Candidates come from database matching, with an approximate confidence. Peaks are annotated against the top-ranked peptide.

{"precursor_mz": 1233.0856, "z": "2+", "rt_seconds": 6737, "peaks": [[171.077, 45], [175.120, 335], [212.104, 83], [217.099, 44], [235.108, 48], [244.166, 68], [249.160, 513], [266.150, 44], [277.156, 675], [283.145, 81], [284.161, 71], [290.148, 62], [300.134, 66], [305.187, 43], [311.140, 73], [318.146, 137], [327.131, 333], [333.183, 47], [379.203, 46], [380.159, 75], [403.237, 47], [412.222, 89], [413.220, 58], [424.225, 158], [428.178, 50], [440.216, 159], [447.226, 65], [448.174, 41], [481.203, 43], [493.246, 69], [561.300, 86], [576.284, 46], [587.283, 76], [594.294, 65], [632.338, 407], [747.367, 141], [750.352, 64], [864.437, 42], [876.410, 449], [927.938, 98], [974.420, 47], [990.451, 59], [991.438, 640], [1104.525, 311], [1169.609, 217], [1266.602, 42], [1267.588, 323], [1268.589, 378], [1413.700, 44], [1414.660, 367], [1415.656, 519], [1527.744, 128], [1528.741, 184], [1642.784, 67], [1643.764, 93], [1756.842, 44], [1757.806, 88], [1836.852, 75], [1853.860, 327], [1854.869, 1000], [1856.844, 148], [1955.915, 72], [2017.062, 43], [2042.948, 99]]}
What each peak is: {"y1": 175.120, "int. PN": 212.104, "int. FS-H2O": 217.099, "int. FS": 235.108, "a2": 249.160, "b2": 277.156, "int. YF-CO": 283.145, "y2": 290.148, "int. YF": 311.140, "int. PND": 327.131, "y3": 403.237, "b3": 424.225, "int. TPND": 428.178, "int. PNDI": 440.216, "b4-H2O": 493.246, "y5": 561.300, "int. PNDIF": 587.283, "b5-H2O": 594.294, "y6": 632.338, "y7": 747.367, "int. PNDIFY": 750.352, "y8": 876.410, "y9-NH3": 974.420, "y9": 991.438, "y10": 1104.525, "y11": 1267.588, "y11 isotope": 1268.589, "y12": 1414.660, "y12 isotope": 1415.656, "y13": 1527.744, "y13 isotope": 1528.741, "y14": 1642.784, "y16-NH3": 1836.852, "y16": 1853.860}
Proposed sequence: LYFSTPNDIFYIN(deam)EDAGTLDR
Posterior probability: 99%
Other contenders: none
Chemical formula: C112H161N25O38 | Theoretical neutral mass: 2464.1434 Da | Precursor error: +5.4 ppm | Explained intensity: 71% | Bonds covered: 16 of 20 | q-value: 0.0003 | From protein: Ommochrome-binding protein-like (A0A8R2QZG2) | Neutral mass: 2464.157 Da

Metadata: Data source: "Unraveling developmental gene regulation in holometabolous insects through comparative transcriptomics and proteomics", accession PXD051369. Origin (species): Bombyx mori. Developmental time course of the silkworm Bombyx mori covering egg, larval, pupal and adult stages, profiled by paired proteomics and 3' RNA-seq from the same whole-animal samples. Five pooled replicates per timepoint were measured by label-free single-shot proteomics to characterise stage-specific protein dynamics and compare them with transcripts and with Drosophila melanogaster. The sample: material: whole animal; time: pupa, day 3 post-pupation; stage: pupa. The sample was digested using trypsin. Acquisition: HCD on Orbitrap Exploris 480.